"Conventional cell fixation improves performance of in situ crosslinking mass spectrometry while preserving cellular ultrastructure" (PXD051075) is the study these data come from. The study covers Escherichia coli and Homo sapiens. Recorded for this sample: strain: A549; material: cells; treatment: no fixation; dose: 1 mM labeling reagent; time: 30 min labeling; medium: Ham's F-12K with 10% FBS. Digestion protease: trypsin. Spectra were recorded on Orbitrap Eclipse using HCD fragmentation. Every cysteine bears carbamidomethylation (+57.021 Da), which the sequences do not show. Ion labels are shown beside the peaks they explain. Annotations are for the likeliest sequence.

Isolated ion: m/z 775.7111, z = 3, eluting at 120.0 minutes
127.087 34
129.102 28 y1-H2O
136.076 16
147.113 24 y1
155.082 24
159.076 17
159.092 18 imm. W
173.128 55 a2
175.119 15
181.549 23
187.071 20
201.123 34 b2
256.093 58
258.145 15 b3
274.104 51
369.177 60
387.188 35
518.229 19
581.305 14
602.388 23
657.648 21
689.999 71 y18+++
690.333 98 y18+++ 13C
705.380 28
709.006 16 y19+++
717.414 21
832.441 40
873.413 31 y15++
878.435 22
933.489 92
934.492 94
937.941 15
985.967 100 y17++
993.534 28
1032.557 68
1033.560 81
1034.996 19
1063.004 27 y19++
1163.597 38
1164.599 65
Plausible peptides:
1. SLGPPQGEEDSVPRDLPSWMK (confidence 90%)
Modified residues: none
Theoretical neutral mass: 2324.1107 Da
Mass error: +0.3 ppm
Explained intensity: 33%
Cleavages seen: 5 of 20
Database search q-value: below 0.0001
Source protein: DNA-dependent protein kinase catalytic subunit (PRKDC, P78527)
Protein's organism: Homo sapiens
Neutral mass: 2324.111 Da
Residues whose order the peaks leave open: S1-L2, P5-Q6, G7-M20